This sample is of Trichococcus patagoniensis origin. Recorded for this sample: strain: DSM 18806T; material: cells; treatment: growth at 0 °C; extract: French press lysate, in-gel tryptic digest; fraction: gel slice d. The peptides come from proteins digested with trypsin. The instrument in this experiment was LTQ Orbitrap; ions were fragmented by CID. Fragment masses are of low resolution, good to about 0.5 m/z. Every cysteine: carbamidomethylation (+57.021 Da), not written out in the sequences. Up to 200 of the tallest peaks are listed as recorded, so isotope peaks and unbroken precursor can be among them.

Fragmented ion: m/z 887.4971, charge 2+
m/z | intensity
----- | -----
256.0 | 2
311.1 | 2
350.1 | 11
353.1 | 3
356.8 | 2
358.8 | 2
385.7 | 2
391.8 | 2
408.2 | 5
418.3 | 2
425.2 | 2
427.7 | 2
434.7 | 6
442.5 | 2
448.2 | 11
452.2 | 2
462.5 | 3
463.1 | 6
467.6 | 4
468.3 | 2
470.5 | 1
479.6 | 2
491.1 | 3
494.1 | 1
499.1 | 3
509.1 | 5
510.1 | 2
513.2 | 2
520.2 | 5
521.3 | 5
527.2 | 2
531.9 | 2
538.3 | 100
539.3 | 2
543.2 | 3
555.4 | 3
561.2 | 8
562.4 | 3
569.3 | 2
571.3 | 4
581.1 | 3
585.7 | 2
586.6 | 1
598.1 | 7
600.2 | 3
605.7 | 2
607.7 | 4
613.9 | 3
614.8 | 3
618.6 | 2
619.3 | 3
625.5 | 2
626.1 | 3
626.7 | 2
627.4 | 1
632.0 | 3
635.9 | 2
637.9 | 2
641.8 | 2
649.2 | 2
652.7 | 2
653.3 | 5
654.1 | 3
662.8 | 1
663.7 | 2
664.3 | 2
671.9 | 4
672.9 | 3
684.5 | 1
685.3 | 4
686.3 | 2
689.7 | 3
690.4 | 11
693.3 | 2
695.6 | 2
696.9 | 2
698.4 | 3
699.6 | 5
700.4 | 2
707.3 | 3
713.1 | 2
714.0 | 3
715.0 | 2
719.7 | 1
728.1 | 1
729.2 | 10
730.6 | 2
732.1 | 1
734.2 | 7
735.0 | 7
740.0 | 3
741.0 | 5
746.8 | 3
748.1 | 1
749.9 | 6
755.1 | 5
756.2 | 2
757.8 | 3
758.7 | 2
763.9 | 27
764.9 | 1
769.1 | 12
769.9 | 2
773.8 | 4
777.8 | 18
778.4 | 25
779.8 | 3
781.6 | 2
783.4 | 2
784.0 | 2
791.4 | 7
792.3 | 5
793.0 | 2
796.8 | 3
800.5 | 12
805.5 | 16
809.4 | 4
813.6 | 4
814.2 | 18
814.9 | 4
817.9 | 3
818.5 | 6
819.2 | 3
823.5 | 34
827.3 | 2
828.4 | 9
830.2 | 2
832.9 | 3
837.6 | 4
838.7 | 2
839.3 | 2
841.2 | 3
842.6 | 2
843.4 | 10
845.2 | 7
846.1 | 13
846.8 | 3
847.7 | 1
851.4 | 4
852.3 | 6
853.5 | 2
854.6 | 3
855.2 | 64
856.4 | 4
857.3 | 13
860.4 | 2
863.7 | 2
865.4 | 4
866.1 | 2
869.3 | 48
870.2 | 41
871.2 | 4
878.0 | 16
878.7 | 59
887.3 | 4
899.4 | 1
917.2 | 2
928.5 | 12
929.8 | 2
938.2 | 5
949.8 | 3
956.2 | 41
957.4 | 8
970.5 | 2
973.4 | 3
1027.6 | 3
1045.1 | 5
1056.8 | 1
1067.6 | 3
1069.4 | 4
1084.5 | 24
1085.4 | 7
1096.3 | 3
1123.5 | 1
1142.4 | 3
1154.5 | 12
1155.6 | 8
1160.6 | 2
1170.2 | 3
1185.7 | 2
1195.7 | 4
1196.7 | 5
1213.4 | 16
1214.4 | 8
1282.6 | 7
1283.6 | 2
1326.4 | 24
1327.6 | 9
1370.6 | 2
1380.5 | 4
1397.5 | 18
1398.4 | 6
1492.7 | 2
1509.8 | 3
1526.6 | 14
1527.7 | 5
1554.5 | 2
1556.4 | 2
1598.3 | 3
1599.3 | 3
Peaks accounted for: 448.2 = y4, 561.2 = y5, 729.2 = b7, 857.3 = b8, 956.2 = b9, 1084.5 = b10, 1213.4 = b11, 1326.4 = b12, 1397.5 = b13, 1526.6 = b14, 763.9 = b14²⁺, 814.2 = b15²⁺, 1142.4 = y10-H2O, 839.3 = b8-H2O, 938.2 = b9-H2O, 1380.5 = b13-NH3, 690.4 = y6 or b13-H2O²⁺, 878.7 = precursor-H2O²⁺, 1085.4 = b10 M+1, 1214.4 = b11 M+1, 1327.6 = b12 M+1, 1398.4 = b13 M+1, 1527.7 = b14 M+1
Peptide candidates: {"VGTVTRDQVKEIAETK": "high, 99%"}
Modified residues: none
Elemental formula: C75H132N22O27
Precursor error: +9.3 ppm
Bond coverage: 9 of 15
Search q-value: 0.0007
Source protein: Large ribosomal subunit protein uL11 (rplK, A0A2T5IJA7)
Species: Trichococcus patagoniensis
Stretches of unproven order: V1-D7